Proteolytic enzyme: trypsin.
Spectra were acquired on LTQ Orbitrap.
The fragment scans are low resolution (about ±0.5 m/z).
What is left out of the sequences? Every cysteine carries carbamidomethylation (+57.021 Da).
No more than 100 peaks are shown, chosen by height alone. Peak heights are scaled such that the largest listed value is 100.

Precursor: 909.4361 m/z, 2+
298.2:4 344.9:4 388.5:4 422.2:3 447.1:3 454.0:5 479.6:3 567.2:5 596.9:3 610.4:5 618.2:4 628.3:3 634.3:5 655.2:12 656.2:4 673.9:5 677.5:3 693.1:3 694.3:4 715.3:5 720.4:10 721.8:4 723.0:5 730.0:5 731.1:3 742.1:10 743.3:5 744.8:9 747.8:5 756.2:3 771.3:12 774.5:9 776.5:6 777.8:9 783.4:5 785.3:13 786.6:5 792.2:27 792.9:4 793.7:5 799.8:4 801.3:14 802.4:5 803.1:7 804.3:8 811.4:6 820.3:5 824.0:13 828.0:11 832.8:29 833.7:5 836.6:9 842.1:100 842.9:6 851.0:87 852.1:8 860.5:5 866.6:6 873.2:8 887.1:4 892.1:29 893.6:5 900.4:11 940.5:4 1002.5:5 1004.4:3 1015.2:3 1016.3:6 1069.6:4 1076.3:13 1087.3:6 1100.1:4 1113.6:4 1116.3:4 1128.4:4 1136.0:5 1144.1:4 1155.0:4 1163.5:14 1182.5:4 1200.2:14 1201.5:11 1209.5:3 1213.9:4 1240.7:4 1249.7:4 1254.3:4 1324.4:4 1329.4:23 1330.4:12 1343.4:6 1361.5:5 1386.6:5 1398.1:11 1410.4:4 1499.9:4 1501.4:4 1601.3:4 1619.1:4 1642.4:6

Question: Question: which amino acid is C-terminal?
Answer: Valine, symbol V.

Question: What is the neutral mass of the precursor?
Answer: 1816.858 Da, obtained as 2 × (m/z − 1.00728).

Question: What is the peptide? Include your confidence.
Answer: GMHMPTSPTFLEGNTVV (99%)

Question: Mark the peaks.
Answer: 851.0 b16(2+) | 1329.4 b12 | 1200.2 b11 | 1163.5 y11 | 801.3 b15(2+) | 1076.3 y10 | 1330.4 b12+i | 655.2 b6 | 900.4 precursor-H2O(2+) | 742.1 b7 | 1087.3 b10 | 1361.5 y13 | 1386.6 b13 | 618.2 y6 | 1182.5 b11-H2O | 656.2 b6+i

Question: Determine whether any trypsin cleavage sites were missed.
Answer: None were missed.

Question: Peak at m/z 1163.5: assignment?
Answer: At m/z 1163.5: y11, corresponding to the last 11 residues (SPTFLEGNTVV), charge 1+.